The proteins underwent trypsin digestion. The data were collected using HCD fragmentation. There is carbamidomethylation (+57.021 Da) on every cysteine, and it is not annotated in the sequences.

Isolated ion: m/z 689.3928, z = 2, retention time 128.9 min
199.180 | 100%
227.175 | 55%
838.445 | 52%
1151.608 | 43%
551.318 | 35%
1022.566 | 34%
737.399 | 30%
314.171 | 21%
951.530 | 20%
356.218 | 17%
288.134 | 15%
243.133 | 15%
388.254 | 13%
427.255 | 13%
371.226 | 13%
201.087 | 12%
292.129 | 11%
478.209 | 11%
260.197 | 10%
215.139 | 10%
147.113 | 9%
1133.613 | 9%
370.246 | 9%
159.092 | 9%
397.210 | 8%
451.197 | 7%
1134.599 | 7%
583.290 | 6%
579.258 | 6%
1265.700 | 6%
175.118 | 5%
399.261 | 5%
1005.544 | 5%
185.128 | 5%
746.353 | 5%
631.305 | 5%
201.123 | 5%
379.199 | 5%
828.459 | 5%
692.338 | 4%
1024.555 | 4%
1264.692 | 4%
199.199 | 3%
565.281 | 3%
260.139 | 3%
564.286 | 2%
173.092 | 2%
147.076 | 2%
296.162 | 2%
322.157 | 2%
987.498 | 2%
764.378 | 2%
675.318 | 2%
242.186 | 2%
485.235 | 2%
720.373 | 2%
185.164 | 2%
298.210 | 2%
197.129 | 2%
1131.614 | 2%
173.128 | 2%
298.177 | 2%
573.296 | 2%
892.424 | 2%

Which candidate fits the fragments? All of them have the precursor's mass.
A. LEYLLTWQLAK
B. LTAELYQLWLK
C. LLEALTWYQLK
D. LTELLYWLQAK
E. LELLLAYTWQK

Candidate C, LLEALTWYQLK.

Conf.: confident, 99%
Matched peaks: 147.11 y1; 159.09 W immonium; 173.09 int. EA-CO; 185.13 int. AL; 197.13 int. LT-H2O; 199.18 a2; 201.09 int. EA; 215.14 int. LT; 227.18 b2; 242.19 y2-H2O; 243.13 int. LE; 260.14 int. TW-CO; 260.20 y2; 288.13 int. TW; 292.13 int. YQ; 296.16 int. LEA-H2O; 314.17 int. LEA; 356.22 b3; 370.25 y3-H2O; 371.23 y3-NH3; 388.25 y3; 399.26 a4; 427.26 b4; 451.20 int. TWY; 478.21 int. WYQ; 551.32 y4; 579.26 int. TWYQ; 720.37 y5-NH3; 737.40 y5; 838.45 y6; 951.53 y7; 1005.54 y8-NH3; 1022.57 y8; 1151.61 y9; 1264.69 y10; 1265.70 y10 iso1